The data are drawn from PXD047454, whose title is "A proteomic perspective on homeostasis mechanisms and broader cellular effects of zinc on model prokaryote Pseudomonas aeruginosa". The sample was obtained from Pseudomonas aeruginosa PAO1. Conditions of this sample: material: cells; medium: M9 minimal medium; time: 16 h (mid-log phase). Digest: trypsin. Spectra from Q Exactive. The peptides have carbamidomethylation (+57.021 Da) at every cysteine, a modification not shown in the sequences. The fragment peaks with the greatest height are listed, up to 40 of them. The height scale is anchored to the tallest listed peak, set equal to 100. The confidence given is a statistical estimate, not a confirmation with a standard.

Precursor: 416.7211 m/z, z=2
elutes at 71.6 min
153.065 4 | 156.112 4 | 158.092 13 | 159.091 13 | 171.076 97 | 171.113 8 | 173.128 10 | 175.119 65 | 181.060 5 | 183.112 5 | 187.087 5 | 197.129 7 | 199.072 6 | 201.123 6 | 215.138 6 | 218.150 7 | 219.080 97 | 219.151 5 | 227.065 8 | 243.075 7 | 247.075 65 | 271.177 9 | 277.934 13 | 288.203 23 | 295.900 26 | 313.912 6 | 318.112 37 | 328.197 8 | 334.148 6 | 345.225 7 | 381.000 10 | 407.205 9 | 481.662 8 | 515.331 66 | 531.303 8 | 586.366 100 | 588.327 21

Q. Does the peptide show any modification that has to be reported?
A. None to report.

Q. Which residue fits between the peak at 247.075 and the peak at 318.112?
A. gap=71.037; residue=alanine (A); residue mass=71.037

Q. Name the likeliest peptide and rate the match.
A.
#1 DMAVAGLR, probability 0.98

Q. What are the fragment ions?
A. 175.12 -> y1 | 288.20 -> y2 | 345.23 -> y3 | 515.33 -> y5 | 586.37 -> y6 | 247.08 -> b2 | 318.11 -> b3 | 158.09 -> y1-NH3 | 271.18 -> y2-NH3 | 328.20 -> y3-NH3 | 219.08 -> a2 | 171.11 -> int(AV)

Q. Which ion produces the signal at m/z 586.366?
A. That's y6 at m/z 586.366, in other words the last 6 residues (AVAGLR), charge 1+.

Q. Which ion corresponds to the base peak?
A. The ion y6 accounts for m/z 586.366: the last 6 residues (AVAGLR), charge 1+.